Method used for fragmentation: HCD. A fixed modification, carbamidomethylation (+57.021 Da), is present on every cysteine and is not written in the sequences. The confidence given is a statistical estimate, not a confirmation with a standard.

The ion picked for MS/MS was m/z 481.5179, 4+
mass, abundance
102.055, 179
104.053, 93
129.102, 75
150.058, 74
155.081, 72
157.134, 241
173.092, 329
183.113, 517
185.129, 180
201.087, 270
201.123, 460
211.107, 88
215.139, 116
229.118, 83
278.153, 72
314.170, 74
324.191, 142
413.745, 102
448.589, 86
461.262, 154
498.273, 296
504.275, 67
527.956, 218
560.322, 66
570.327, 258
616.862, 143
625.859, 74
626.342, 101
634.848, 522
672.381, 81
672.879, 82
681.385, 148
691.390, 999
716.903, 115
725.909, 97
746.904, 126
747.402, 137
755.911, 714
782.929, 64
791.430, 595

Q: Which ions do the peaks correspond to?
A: 102.06 [a1], 104.05 [M immonium], 150.06 [y1], 157.13 [LA-CO internal], 173.09 [AE-CO internal], 185.13 [LA internal], 201.09 [AE internal], 201.12 [a2], 211.11 [b2-H2O], 229.12 [b2], 278.15 [y2], 314.17 [LAE internal], 324.19 [b3-H2O], 413.75 [y6^2], 461.26 [y11^3], 504.28 [y12^3], 527.96 [y13^3], 570.33 [y9^2], 634.85 [y10^2], 691.39 [y11^2], 746.90 [y12-H2O^2], 747.40 [y12-NH3^2], 755.91 [y12^2], 791.43 [y13^2]

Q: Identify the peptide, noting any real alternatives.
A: EVLAELEALERRVHKM 99%

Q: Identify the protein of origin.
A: Phosphoenolpyruvate carboxykinase [GTP], mitochondrial (PCK2, Q16822), residues 625 to 640.

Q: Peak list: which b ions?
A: b2.

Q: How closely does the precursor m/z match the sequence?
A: The theoretical m/z is 481.5175, which gives an error of +0.9 ppm.

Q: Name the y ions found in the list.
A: y1, y2, y6, y9, y10, y11, y12 and y13.